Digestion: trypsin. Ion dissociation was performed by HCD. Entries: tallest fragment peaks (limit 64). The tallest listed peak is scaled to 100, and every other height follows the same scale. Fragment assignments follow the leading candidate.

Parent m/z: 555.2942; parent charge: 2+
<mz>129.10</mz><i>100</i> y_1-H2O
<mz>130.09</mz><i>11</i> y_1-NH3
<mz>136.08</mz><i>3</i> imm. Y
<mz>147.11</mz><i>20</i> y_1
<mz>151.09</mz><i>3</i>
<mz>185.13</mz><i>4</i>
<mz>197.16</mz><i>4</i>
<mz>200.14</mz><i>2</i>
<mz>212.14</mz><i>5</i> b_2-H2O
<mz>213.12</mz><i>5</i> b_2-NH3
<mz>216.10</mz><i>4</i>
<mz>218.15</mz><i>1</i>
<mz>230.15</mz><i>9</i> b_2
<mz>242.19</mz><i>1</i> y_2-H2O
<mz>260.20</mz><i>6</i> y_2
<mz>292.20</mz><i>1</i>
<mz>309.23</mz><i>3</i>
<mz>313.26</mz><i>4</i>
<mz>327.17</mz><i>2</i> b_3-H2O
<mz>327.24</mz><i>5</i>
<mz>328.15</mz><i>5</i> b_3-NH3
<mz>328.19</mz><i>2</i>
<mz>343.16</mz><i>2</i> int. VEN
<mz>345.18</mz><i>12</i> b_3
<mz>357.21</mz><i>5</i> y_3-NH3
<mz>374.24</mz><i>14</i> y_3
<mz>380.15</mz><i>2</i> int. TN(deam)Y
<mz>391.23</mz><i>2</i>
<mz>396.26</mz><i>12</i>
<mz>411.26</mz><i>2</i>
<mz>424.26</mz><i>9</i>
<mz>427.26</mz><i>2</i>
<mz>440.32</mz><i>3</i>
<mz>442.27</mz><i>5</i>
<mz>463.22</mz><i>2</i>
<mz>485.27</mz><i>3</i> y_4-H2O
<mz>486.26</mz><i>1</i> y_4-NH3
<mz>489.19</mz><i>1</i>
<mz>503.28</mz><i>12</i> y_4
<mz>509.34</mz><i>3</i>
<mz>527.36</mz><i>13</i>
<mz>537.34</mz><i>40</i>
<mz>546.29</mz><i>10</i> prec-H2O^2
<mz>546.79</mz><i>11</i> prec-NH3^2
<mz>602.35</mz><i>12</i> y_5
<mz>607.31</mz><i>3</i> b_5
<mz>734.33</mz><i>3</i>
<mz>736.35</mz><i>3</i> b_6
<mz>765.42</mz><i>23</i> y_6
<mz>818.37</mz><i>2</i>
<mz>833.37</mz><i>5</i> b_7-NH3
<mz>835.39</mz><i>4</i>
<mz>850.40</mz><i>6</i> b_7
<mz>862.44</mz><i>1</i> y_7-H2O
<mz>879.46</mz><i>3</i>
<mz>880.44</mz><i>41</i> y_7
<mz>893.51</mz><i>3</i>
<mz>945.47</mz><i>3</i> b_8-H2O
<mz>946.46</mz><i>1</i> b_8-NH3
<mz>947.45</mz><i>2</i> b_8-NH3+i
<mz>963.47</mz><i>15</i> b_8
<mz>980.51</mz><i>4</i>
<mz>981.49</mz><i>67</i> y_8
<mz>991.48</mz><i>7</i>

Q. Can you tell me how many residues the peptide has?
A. 9 residues long.

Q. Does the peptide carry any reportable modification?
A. Yes. Reportable: deamidation on N3.

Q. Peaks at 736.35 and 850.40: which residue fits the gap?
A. The gap equals 114.05 and corresponds to asparagine (N), which has a residue mass of 114.04.

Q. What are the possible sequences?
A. KTN(deam)YVENLK
Confidence: 0.99

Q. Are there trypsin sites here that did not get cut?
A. Total missed: 1 (after K1).

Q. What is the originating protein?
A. Outer dynein arm-docking complex subunit 4 (ODAD4, Q96NG3), residues 496 to 504.

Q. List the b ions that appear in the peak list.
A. b2, b3, b5, b6, b7 and b8.